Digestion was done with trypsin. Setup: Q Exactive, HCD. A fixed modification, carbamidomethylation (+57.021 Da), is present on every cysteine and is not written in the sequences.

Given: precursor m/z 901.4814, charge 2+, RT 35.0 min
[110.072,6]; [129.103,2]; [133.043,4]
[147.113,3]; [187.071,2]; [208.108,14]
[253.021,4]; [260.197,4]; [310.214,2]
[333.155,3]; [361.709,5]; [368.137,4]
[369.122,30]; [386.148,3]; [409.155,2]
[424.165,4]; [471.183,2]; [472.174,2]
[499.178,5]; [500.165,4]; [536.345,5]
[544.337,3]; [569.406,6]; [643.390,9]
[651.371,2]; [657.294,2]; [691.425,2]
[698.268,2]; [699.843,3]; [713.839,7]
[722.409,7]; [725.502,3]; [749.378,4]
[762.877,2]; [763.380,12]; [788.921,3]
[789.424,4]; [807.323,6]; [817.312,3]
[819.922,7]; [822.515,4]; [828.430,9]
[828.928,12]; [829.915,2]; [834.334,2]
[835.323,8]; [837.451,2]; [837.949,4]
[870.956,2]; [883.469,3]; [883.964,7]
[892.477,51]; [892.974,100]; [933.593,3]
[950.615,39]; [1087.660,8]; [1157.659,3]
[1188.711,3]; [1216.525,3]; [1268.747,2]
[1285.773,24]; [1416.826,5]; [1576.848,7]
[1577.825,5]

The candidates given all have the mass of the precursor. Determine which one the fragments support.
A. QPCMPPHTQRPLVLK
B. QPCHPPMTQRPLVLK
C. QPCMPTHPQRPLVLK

Answer: C

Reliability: 0.99
Assigned peaks: 147.113 y1; 260.197 y2; 569.406 y5; 725.502 y6; 950.615 y8; 1087.660 y9; 544.337 y9 2+; 1188.711 y10; 1285.773 y11; 643.390 y11 2+; 1416.826 y12; 1576.848 y13; 788.921 y13 2+; 837.451 y14 2+; 386.148 b3; 828.430 b14 2+; 129.103 y1-H2O; 933.593 y8-NH3; 1268.747 y11-NH3; 828.928 y14-NH3 2+; 208.108 b2-H2O; 368.137 b3-H2O; 369.122 b3-NH3; 499.178 b4-H2O; 500.165 b4-NH3; 698.268 b6-NH3; 834.334 b7-H2O; 835.323 b7-NH3; 1216.525 b10-NH3; 657.294 b11-NH3 2+; 713.839 b12-NH3 2+; 762.877 b13-H2O 2+; 763.380 b13-NH3 2+; 819.922 b14-NH3 2+; 892.477 prec-H2O 2+; 892.974 prec-NH3 2+; 310.214 int PLV; 691.425 int PQRPLV; 110.072 imm(H); 133.043 imm(C(cam)); 789.424 y13 2+ isotope; 837.949 y14 2+ isotope